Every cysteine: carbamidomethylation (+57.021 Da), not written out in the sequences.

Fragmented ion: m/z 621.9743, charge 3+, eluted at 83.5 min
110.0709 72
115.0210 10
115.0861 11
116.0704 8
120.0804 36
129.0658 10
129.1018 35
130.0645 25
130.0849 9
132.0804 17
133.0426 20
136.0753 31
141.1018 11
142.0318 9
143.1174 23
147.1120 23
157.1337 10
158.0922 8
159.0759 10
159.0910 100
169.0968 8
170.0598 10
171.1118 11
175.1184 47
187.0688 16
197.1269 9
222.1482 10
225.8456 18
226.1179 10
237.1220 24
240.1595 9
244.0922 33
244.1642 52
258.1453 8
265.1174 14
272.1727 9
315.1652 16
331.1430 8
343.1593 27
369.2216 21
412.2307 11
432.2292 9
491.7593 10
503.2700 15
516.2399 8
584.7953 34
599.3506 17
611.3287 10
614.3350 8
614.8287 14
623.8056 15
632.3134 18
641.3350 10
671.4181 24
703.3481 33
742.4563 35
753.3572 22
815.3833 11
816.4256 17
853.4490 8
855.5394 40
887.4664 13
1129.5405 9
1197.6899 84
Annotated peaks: nothing assigned
Candidate: unassigned

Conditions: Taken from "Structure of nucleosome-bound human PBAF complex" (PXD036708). The sample under study is from Homo sapiens. For digestion, trypsin was used. Fragmentation was carried out by HCD, with Q Exactive as the instrument.